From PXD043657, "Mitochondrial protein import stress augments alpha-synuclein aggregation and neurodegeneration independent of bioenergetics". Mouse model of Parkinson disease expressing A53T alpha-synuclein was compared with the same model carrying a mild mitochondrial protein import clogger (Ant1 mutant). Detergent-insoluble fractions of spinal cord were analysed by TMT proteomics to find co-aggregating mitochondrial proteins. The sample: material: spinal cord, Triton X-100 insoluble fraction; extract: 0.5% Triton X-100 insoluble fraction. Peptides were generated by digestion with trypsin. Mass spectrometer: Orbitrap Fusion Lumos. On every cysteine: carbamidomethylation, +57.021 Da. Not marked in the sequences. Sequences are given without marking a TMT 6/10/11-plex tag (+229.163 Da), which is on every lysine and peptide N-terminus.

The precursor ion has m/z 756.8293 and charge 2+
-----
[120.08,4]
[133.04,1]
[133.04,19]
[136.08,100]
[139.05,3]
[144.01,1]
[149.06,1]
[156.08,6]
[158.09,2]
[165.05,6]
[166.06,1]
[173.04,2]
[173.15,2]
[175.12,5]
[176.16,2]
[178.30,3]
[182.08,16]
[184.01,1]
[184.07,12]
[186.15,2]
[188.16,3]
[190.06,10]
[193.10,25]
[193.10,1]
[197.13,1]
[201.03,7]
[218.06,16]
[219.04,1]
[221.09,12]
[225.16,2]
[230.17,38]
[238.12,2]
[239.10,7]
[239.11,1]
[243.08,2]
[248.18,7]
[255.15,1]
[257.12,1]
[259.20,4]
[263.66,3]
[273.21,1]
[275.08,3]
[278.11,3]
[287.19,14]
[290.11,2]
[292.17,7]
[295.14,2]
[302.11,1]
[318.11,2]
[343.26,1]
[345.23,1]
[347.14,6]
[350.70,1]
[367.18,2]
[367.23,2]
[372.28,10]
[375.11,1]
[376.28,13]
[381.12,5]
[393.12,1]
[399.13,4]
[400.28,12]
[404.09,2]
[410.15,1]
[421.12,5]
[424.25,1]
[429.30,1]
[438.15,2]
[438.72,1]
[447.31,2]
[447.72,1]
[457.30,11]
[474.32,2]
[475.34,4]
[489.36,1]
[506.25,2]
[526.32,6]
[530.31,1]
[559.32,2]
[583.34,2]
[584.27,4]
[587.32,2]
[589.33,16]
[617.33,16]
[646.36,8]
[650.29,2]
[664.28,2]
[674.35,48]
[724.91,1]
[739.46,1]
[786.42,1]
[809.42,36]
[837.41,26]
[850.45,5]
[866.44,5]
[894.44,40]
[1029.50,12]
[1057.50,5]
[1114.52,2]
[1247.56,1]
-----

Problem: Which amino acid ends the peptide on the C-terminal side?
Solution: Y = tyrosine.

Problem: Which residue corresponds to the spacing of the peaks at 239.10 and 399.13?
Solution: Here the gap is 160.03, a match for cysteine (C) with carbamidomethylation with its residue mass of 160.03.

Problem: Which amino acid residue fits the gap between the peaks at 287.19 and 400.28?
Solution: The gap comes to 113.09. The residue that fits is leucine or isoleucine (L/I), residue mass 113.08.

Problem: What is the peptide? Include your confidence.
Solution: GLGCGYGYGCGY
How sure: confident, 99%

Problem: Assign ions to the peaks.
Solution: y1 at 182.08, y2 at 239.10, y3 at 399.13, b1 at 287.19, b2 at 400.28, b3 at 457.30, b4 at 617.33, b5 at 674.35, b6 at 837.41, b7 at 894.44, b8 at 1057.50, b9 at 1114.52, y2-H2O at 221.09, y3-H2O at 381.12, y4-H2O at 438.15, a1 at 259.20, a2 at 372.28, a3 at 429.30, a4 at 589.33, a5 at 646.36, a6 at 809.42, a7 at 866.44, a8 at 1029.50, int. GC-CO at 190.06, int. GC at 218.06, int. GCG at 275.08, int. GYG at 278.11, imm C(cam) at 133.04, imm Y at 136.08, whole tag at 230.17

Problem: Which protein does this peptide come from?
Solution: Keratin-associated protein 6-5 (Krtap6-5, Q925H3), residues 43 to 54; number of other genes with the same peptide: 2.

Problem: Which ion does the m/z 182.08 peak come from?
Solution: m/z 182.08: y1, the last residue (Y), charge 1+.

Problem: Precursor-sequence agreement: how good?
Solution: Since the calculated m/z is 756.8261, the error works out to +4.2 ppm.